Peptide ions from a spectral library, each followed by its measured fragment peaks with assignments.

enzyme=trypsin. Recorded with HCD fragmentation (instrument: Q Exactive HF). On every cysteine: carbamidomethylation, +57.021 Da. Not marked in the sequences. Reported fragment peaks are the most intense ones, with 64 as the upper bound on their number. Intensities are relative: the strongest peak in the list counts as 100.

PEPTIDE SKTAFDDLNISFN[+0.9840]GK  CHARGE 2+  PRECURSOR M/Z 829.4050
120.08 | 23 <imm. F>
129.10 | 100 <y1-H2O>
130.07 | 9
130.09 | 9 <y1-NH3>
136.08 | 30
143.12 | 7
147.11 | 19 <y1>
159.09 | 18
169.13 | 8
171.11 | 8
175.12 | 19
187.14 | 9
193.10 | 30
197.13 | 11
198.12 | 6 <b2-H2O>
199.18 | 6
200.14 | 7
204.13 | 24 <y2>
209.14 | 15
215.14 | 26
216.13 | 29 <b2>
221.09 | 27
227.18 | 10
228.13 | 7
237.14 | 11
260.14 | 8
260.20 | 10
288.14 | 8
317.18 | 7 <b3>
319.16 | 20 <y3>
328.22 | 16
334.18 | 13
343.16 | 6
371.23 | 7
389.24 | 7
417.21 | 10
435.23 | 11
441.31 | 6
457.27 | 7
466.23 | 8 <y4>
502.33 | 7
506.21 | 52
552.34 | 6
553.26 | 17 <y5>
570.35 | 11
615.41 | 6
621.24 | 21
660.34 | 7
780.39 | 6 <y7>
781.27 | 24
783.52 | 6
894.38 | 7
951.38 | 39
1038.41 | 64
1089.51 | 6
1123.53 | 6 <y10>
1186.70 | 6
1224.49 | 29
1270.60 | 6 <y11>
1271.59 | 6 <y11+i>
1297.70 | 7
1325.54 | 20
1442.69 | 6 <y13>
1444.77 | 9
ID confidence: 99%